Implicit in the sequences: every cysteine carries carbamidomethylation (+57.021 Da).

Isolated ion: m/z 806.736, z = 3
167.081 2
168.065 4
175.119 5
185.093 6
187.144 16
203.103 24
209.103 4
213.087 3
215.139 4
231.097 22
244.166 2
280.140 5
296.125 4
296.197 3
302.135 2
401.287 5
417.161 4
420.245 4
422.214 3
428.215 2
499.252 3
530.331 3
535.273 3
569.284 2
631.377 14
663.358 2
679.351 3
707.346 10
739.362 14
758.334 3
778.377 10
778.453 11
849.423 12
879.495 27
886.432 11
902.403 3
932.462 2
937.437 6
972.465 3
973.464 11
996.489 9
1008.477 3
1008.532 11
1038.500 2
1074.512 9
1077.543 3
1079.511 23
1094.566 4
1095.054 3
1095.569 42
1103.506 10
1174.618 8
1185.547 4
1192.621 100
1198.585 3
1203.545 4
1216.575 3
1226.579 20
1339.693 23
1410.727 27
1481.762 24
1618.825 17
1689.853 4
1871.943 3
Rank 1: TEADLQAAHAAFPSETFTELIR
Estimated confidence: confident
Theoretical neutral mass: 2417.1863 Da; Explained intensity: 71%; Bonds covered: 17 of 21; Neutral mass: 2417.186 Da; Order taken from the database: T1-E2, L5-A7
Fragment assignments:
| m/z | ion |
|---|---|
| 175.119 | y1 |
| 401.287 | y3 |
| 530.331 | y4 |
| 631.377 | y5 |
| 778.453 | y6 |
| 879.495 | y7 |
| 1008.532 | y8 |
| 1095.569 | y9 |
| 1192.621 | y10 |
| 1339.693 | y11 |
| 1410.727 | y12 |
| 1481.762 | y13 |
| 1618.825 | y14 |
| 1689.853 | y15 |
| 231.097 | b2 |
| 302.135 | b3 |
| 417.161 | b4 |
| 937.437 | b9 |
| 1008.477 | b10 |
| 1079.511 | b11 |
| 1226.579 | b12 |
| 1174.618 | y10-H2O |
| 1871.943 | y17-NH3 |
| 213.087 | b2-H2O |
| 203.103 | a2 |
| 1198.585 | a12 |
| 167.081 | PS-H2O internal |
| 185.093 | PS internal |
| 209.103 | AH internal |
| 280.140 | AAH internal |
| 428.215 | ADLQ internal |
Likely co-fragmented peptide: TIDGDLKNDMIETSFGFDTATK/3 at m/z 807.05, with b2 215.139, y4 420.245, y5 535.273, y7 739.362, y8 886.432, b9 972.465, y9 973.464, y10 1074.512, b10 1103.506, y11 1203.545

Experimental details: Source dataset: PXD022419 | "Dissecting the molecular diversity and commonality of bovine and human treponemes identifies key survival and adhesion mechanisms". Recorded for this sample: organism: Treponema phagedenis; material: cell pellet. Proteins were subjected to digestion with trypsin. The data come from Q Exactive.